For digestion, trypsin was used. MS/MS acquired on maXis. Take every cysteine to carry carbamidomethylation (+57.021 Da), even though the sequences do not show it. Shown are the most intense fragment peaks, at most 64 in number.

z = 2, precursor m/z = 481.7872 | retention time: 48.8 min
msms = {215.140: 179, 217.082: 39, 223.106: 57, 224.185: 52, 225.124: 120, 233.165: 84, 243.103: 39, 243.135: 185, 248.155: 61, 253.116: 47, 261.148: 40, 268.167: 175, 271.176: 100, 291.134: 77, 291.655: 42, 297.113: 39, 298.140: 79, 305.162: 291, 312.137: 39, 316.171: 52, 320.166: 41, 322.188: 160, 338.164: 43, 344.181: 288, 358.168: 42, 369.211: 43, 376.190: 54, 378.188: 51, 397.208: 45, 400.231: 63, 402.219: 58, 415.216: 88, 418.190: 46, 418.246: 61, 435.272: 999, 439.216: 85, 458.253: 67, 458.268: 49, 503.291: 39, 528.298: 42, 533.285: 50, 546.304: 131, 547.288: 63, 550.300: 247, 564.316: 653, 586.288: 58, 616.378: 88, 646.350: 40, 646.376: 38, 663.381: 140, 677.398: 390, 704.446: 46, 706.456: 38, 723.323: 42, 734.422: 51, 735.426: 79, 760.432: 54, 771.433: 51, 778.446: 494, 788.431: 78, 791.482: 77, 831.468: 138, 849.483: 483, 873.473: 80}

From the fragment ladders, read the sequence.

Precursor neutral mass is 961.560 Da (m/z 481.7872, charge state 2+).

From a start of water plus a proton (19.018), the y ions read from the C-terminal end:
y2 322.188: +303.170 = a gap that fits F + R (order open)
y3 435.272: +113.084 = L/I
y4 564.316: +129.044 = E
y5 677.398: +113.082 = L/I
y6 778.446: +101.048 = T
y7 849.483: +71.037 = A
From the last y ion up to MH+: 113.08 = L/I

Combined: LATLEL<303.170>. These steps give only the mass of each gap. L = Leu or Ile.

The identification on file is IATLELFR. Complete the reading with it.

Gap 303.170 -> FR (303.170)
Calculated mass 961.560 Da; observed 961.560 Da.

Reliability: 99%
Peak labels:
322.19,y2
435.27,y3
564.32,y4
677.40,y5
778.45,y6
849.48,y7
528.30,b5
305.16,y2-NH3
418.25,y3-NH3
546.30,y4-H2O
547.29,y4-NH3
760.43,y6-H2O
831.47,y7-H2O
268.17,b3-H2O
215.14,int. TL
225.12,int. LE-H2O
243.14,int. LE
344.18,int. TLE
415.22,int. ATLE
503.29,int. LELF